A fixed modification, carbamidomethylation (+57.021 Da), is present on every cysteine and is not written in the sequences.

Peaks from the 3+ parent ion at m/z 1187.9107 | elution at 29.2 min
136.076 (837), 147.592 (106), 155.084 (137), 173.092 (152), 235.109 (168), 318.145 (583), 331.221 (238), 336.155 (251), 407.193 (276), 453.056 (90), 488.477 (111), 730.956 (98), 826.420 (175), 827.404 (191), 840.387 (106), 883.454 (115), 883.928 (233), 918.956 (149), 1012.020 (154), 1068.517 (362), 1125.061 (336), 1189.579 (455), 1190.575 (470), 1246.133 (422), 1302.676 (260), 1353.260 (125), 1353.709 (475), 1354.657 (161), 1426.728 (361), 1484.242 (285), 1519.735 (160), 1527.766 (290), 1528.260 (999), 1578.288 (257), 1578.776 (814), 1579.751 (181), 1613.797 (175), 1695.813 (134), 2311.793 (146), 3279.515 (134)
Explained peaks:
- y26++ iso1, 1528.260
- imm(Y), 136.076
- y27++ iso1, 1578.776
- b3-H2O+, 318.145
- y20++, 1189.579
- y21++, 1246.133
- y18++, 1068.517
- b13+, 1426.728
- y19++, 1125.061
- y26++, 1527.766
- y25++, 1484.242
- b4+, 407.193
- y22++, 1302.676
- y27++, 1578.288
- b3+, 336.155
- y2+, 331.221
- y13++, 826.420
- y28++, 1613.797
- internal YA, 235.109
- b2+, 173.092
- y15++, 918.956
- b2-H2O+, 155.084
- y14++, 883.454
Proposed sequence: ATYATSDFTLLELNNAANPAFNLFWAGW(ox)DRR (very low); or ATYATSDFTLLELNNAANPAFNLFW(ox)AGWDRR (very low)
The doubt is over which residue is modified.
Observed mass: 3560.710 Da

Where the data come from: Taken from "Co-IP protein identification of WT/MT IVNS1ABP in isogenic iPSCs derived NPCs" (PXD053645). organism=Homo sapiens. A new disease with severe neurological deficits and progeria symptoms is caused by IVNS1ABP mutation. Isogenic iPSC lines from patient fibroblasts were differentiated into neural progenitor cells, and IVNS1ABP was immunoprecipitated to identify protein interactors of wild type and mutant IVNS1ABP. IVNS1ABP co-immunoprecipitation from NPC lysates; EasyPep reduction, alkylation, digestion and cleanup; EASY-nLC 1200 C18 nano-LC, 30 min gradient, Orbitrap Exploris 480 positive mode HCD MS/MS; Proteome Discoverer 2.5. Sample conditions: material: iPSC-derived neural progenitor cells; extract: IVNS1ABP antibody co-immunoprecipitation. Digest: trypsin. Fragmentation technique: HCD.